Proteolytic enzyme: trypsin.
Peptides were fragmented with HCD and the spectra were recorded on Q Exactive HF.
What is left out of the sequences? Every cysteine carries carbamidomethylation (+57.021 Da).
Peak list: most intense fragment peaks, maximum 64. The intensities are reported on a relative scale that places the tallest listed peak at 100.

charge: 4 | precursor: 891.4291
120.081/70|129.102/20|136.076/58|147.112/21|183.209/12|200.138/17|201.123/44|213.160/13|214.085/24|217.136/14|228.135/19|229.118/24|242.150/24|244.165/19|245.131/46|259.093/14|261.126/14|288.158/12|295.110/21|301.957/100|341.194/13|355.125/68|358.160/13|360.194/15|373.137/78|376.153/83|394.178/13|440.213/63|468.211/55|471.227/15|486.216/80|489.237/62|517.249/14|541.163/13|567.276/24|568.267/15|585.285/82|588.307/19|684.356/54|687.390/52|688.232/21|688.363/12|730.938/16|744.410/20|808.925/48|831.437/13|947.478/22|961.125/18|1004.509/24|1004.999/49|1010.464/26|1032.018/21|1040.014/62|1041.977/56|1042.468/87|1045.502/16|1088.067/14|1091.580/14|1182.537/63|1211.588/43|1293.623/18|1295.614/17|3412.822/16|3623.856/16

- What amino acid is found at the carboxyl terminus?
  Lysine (K).

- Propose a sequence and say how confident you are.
  EENIVVFM(ox)YDDIANNYENPRPGTIINSPHGK - 0.99

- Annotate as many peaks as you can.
  147.112,y1
341.194,y3
687.390,y13(2+)
744.410,y14(2+)
808.925,y15(2+)
947.478,y17(2+)
1004.509,y18(2+)
1040.014,y19(2+)
1211.588,y22(2+)
259.093,b2
373.137,b3
486.216,b4
585.285,b5
684.356,b6
831.437,b7
129.102,y1-18
1088.067,y20-17(2+)
355.125,b3-18
468.211,b4-18
567.276,b5-18
568.267,b5-17
200.138,int NI-28
201.123,int DI-28
213.160,int IV
228.135,int NI
229.118,int DI
295.110,int FM(ox)
394.178,int VFM(ox)
541.163,int M(ox)YDD
120.081,immonium F
136.076,immonium Y

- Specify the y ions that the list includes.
  y1, y3, y13, y14, y15, y17, y18, y19 and y22.